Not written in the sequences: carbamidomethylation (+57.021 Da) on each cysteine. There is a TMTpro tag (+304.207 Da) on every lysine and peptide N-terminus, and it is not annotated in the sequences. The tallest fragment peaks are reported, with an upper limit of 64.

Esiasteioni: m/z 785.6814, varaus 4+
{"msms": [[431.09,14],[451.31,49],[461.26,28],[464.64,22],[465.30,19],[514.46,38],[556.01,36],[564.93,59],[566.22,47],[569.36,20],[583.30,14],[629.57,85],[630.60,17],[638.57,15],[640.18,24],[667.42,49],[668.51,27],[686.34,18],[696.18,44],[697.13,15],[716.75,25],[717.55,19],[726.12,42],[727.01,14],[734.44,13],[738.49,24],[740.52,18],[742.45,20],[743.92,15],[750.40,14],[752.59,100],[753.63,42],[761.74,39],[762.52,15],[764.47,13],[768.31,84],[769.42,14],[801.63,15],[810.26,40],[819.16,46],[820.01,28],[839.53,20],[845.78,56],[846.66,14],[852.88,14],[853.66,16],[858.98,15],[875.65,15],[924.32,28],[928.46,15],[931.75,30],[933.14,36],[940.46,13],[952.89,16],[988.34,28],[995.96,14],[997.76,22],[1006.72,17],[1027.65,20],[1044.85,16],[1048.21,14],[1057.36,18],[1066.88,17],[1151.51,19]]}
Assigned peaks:
y(1) +K: 451.31
y(2) +D: 566.22
y(3) +T: 667.42
y(4) +A: 738.49
y(5) +T: 839.53
y(8) 2+ +LNV: 583.30
y(11) 2+ +N[Deamidated]GI: 726.12
y(12) 2+ +A: 761.74
y(13) 2+ +D: 819.16
y(14) 2+ +I: 875.65
y(15) 2+ +D: 933.14
y(16) 2+ +F: 1006.72
y(17) 2+ +T: 1057.36
b(2) +GV: 461.26
b(4) +PQ: 686.34
b(6) +IE: 928.46
b(7) +V: 1027.65
b(12) 2+: 810.26
b(13) 2+ +A: 845.78
b(15) 2+ +N[Deamidated]G: 931.75
b(17) 2+ +IL: 1044.85
b(11) 2+ or y(12)-H2O 2+: 752.59
y(3) iso1: 668.51
Likeliest peptide: GVPQIEVTFDIDAN[Deamidated]GILNVTATDK (fairly high)
Elemental formula: C127[13C]14H229N29[15N]4O46; Theoretical neutral mass: 3138.6946 Da; Matched intensity: 44%; Bond coverage: 18 of 23; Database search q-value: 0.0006; Measured neutral mass: 3138.696 Da; Stretches of unproven order: G1-V2, P3-Q4, I5-E6, N14-G15, N18-V19

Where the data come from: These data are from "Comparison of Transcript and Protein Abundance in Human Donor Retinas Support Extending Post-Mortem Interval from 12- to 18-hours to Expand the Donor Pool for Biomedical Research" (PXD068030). The sample analysed here came from Homo sapiens. Conditions of this sample: material: retina (macular punch inferior to fovea); mixed in multiplex: post-mortem interval 12 h and 18 h, 7 donors; fraction: high pH fraction 28% acetonitrile. The digest was prepared with trypsin. Precursors were fragmented using CID; instrument: Orbitrap Eclipse. Fragments were measured at unit resolution, so match them within 0.5 m/z.